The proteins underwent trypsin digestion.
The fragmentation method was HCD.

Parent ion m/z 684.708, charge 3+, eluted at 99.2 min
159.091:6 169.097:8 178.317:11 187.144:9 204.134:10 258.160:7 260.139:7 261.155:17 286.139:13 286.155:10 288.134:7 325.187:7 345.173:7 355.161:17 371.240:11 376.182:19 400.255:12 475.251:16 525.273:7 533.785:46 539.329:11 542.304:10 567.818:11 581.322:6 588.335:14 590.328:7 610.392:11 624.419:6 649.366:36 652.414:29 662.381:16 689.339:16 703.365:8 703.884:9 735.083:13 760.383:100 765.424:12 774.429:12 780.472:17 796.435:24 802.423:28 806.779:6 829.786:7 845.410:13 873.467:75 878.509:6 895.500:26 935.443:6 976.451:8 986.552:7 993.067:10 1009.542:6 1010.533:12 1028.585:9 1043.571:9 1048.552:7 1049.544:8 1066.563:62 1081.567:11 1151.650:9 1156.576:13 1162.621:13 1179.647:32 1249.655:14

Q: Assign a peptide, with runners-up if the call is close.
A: TIRPAIQDNGLIGDLVDNK, 99%

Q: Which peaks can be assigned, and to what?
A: int(PA) (169.097) | a2 (187.144) | y2 (261.155) | int(IGD) (286.139) | y5-NH3²⁺ (286.155) | b3 (371.240) | y3 (376.182) | y4 (475.251) | b10-NH3²⁺ (525.273) | b10²⁺ (533.785) | b5 (539.329) | b11-H2O²⁺ (581.322) | y5 (588.335) | b11²⁺ (590.328) | a6 (624.419) | b6 (652.414) | y6 (703.365) | y7 (760.383) | b7 (780.472) | y8 (873.467) | b8 (895.500) | y9 (986.552) | b9 (1009.542) | y10 (1043.571) | b10-H2O (1048.552) | b10-NH3 (1049.544) | b10 (1066.563) | a11 (1151.650) | b11-NH3 (1162.621) | b11 (1179.647)
Looks chimeric with: RSVQAM(ox)LPAADVFPYTIR/3 at m/z 684.36, with b5 (542.304) | y5 (649.366) | b6 (689.339) | y6 (796.435) | b7 (802.423) | y8 (1010.533) | y9 (1081.567) | b11 (1156.576) | y11 (1249.655)